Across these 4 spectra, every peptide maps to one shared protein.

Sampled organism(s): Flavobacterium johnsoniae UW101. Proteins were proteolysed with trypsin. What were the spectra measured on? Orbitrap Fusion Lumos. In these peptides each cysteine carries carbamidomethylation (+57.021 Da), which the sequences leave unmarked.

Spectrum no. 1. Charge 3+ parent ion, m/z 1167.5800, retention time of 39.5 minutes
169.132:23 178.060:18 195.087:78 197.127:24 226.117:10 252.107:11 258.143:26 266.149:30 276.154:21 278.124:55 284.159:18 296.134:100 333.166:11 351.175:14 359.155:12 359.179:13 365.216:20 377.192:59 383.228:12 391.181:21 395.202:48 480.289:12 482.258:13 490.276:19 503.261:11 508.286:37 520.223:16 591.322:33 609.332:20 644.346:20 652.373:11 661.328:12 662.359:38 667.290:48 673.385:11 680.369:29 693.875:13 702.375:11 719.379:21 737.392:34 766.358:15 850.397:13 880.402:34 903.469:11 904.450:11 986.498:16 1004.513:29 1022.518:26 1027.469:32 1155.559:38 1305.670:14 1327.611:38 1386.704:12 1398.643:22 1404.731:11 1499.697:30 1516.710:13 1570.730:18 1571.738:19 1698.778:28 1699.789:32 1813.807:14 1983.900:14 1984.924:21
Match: GHTVLTAGPSTPVSVLGLDGAATAGDKFNVFEDEK
Estimated probability: 0.99
Could also be: nothing close
Peak assignments:
ion	m/z
int(PV-CO)	169.132
b2	195.087
int(PV)	197.127
int(AGP)	226.117
y2-H2O	258.143
int(PVS-H2O)	266.149
y2	276.154
b3-H2O	278.124
int(PVS)	284.159
b3	296.134
b4-H2O	377.192
int(PVSV)	383.228
y3	391.181
b4	395.202
a5	480.289
int(PSTPV)	482.258
b5-H2O	490.276
b5	508.286
y4	520.223
b6-H2O	591.322
b6	609.332
a7	652.373
b7-H2O	662.359
y5	667.290
b7	680.369
b15-H2O++	693.875
b8-H2O	719.379
b8	737.392
y6	766.358
y7	880.402
b10-H2O	903.469
b11-H2O	1004.513
b11	1022.518
y8	1027.469
y9	1155.559
b14	1305.670
y11	1327.611
y12	1398.643
b15	1404.731
y13	1499.697
y14	1570.730
y14 isotope	1571.738
y16	1698.778
y16 isotope	1699.789
y17	1813.807
y19	1983.900

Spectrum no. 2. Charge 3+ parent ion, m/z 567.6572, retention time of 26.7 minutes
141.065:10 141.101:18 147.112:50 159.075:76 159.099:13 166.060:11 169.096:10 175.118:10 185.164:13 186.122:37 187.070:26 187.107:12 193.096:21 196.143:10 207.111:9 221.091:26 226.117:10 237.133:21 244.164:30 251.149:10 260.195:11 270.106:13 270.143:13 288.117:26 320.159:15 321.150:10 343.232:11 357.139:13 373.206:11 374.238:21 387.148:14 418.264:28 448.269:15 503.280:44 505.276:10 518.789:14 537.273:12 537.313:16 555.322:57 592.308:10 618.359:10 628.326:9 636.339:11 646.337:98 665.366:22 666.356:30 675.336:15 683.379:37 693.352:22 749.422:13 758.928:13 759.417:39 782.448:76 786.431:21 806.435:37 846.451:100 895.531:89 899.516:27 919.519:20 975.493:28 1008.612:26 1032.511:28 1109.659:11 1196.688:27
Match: GKGYVSTILVQHGTLK
Estimated probability: 0.99
Could also be: nothing close
Peak assignments:
ion	m/z
int(GT-H2O)	141.065
y1	147.112
int(GT)	159.075
b2-NH3	169.096
b2	186.122
int(VS)	187.107
int(GY-CO)	193.096
int(GY)	221.091
b3-NH3	226.117
y2	260.195
int(GYV)	320.159
y3-H2O	343.232
y4	418.264
y8++	448.269
b5	505.276
y5-H2O	537.313
y5	555.322
b6	592.308
y6-H2O	665.366
y6-NH3	666.356
b7-H2O	675.336
y6	683.379
b7	693.352
y14-H2O++	749.422
y7	782.448
b8	806.435
y8	895.531
b9	919.519
y9	1008.612
y10	1109.659
y11	1196.688

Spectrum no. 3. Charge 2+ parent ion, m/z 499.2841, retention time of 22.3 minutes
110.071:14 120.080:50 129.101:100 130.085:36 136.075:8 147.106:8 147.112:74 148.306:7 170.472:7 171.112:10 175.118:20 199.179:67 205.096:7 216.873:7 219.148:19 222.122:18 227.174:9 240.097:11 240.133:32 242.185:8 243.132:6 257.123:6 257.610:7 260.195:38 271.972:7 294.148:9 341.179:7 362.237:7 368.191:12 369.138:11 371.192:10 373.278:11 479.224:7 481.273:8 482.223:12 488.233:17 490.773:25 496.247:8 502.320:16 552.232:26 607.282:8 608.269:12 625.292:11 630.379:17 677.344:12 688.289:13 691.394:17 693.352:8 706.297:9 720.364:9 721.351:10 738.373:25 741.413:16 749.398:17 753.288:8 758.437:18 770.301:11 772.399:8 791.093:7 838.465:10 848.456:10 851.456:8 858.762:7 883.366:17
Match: [-17.0265]-QKQQEIIK
Estimated probability: 0.99
Could also be: nothing close
Peak assignments:
ion	m/z
y1-H2O	129.101
y1-NH3	130.085
y1	147.112
b2-H2O	222.122
b2	240.133
y2-H2O	242.185
y2	260.195
b3	368.191
int(QEI)	371.192
y3	373.278
b4-NH3	479.224
p-NH3++	490.773
b4	496.247
y4	502.320
b5-H2O	607.282
b5-NH3	608.269
b5	625.292
y5	630.379
b6-H2O	720.364
b6-NH3	721.351
b6	738.373
y6-NH3	741.413
y6	758.437
b7	851.456

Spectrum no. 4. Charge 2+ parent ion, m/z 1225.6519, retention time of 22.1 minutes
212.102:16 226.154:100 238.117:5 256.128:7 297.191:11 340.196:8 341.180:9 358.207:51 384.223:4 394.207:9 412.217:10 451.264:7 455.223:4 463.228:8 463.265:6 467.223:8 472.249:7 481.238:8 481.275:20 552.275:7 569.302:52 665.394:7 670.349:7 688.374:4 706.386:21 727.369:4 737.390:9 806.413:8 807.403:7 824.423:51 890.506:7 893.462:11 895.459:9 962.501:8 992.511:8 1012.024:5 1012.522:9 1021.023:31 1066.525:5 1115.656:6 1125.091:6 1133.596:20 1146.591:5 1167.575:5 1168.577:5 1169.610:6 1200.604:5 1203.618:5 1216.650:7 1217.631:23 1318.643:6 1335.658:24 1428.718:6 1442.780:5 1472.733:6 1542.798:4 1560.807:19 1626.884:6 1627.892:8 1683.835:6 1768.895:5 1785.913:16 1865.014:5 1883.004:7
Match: IAPKPGTPGAPKPATGNAPGTPNPNK
Estimated probability: 0.99
Could also be: nothing close
Peak assignments:
ion	m/z
int(PN)	212.102
int(PK)	226.154
int(PGT-H2O)	238.117
int(PGT)	256.128
int(APK)	297.191
y3-H2O	340.196
y3-NH3	341.180
y3	358.207
int(KPGT)	384.223
int(PGAPK)	451.264
y4-NH3	455.223
int(PGTPN)	467.223
y4	472.249
int(PGTPGA)	481.238
int(PKPGT)	481.275
y5-NH3	552.275
y5	569.302
b7	665.394
y6	670.349
y7	727.369
y8-H2O	806.413
y8-NH3	807.403
y8	824.423
b10	890.506
y19++	893.462
y9	895.459
y22-H2O++	1012.024
y22-H2O++ isotope	1012.522
y22++	1021.023
y11	1066.525
b12	1115.656
y24-NH3++	1125.091
y24++	1133.596
y12	1167.575
y12 isotope	1168.577
p-H2O++	1216.650
y14-NH3	1318.643
y14	1335.658
y16-H2O	1542.798
y16	1560.807
b18	1626.884
b18 isotope	1627.892
y19-NH3	1768.895
y19	1785.913

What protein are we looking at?
Translation initiation factor IF-2 (infB, A5FJF9).

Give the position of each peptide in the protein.
QKQQEIIK (97-104), IAPKPGTPGAPKPATGNAPGTPNPNK (264-289), GKGYVSTILVQHGTLK (643-658), GHTVLTAGPSTPVSVLGLDGAATAGDKFNVFEDEK (680-714).

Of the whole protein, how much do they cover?
Together they cover 85 out of 956 residues (9%).